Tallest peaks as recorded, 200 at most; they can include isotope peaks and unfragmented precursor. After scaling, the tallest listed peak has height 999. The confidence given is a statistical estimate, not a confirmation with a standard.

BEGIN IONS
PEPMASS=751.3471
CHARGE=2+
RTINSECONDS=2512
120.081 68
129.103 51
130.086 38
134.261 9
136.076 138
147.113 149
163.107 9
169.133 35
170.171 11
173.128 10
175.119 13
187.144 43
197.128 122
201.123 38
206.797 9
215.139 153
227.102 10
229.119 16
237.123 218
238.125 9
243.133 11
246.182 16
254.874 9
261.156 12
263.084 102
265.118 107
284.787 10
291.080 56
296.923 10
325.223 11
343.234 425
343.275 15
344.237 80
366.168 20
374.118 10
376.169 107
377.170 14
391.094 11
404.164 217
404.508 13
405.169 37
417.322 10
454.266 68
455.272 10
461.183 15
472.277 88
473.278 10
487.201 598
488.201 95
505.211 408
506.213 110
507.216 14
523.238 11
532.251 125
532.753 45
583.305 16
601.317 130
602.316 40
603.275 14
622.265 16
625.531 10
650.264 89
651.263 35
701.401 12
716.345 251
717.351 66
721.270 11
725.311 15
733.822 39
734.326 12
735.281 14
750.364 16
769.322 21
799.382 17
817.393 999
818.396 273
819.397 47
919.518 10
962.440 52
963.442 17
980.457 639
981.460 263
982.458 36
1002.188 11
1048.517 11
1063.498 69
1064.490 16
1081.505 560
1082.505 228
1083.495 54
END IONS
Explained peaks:
m/z 147.113: y1 +K
m/z 246.182: y2 +V
m/z 343.234: y3 +P
m/z 472.277: y4 +E
m/z 601.317: y5 +E
m/z 716.345: y6 +D
m/z 817.393: y7 +T
m/z 980.457: y8 +Y
m/z 1081.505: y9 +T
m/z 129.103: y1-H2O
m/z 130.086: y1-NH3
m/z 325.223: y3-H2O
m/z 454.266: y4-H2O
m/z 583.305: y5-H2O
m/z 799.382: y7-H2O
m/z 962.440: y8-H2O
m/z 1063.498: y9-H2O
m/z 532.251: y9-H2O²⁺
m/z 169.133: internal PV-CO
m/z 187.144: internal IT-CO
m/z 197.128: internal PV
m/z 215.139: internal IT
m/z 227.102: internal EP
m/z 237.123: internal TY-CO
m/z 265.118: internal TY
m/z 366.168: internal TYT
m/z 374.118: internal DEE
m/z 120.081: immonium F
m/z 136.076: immonium Y
m/z 238.125: internal TY-CO iso1
m/z 344.237: y3 iso1
m/z 455.272: y4-H2O iso1
m/z 473.278: y4 iso1
m/z 532.753: y9-H2O²⁺ iso1
m/z 602.316: y5 iso1
m/z 717.351: y6 iso1
m/z 818.396: y7 iso1
m/z 819.397: y7 iso2
m/z 963.442: y8-H2O iso1
m/z 981.460: y8 iso1
m/z 982.458: y8 iso2
m/z 1082.505: y9 iso1
ID: C[Carbamidomethyl]FITYTDEEPVK - 99%
Mods: carbamidomethylation on C1
Formula: C67H100N14O23S
Calculated monoisotopic mass: 1500.6806 Da
Precursor error: -0.7 ppm
Explained intensity: 71%
Precursor neutral mass: 1500.680 Da

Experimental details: organism=Homo sapiens. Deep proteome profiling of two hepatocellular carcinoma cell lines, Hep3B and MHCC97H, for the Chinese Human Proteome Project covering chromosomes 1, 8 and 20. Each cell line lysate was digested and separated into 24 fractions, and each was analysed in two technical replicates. Recorded for this sample: run type: fraction series; strain: Hep3B; material: cells; health: hepatocellular carcinoma; method: Q Exactive, data-dependent LC-MS/MS; fraction: fraction 1. Fragment ions were generated by HCD.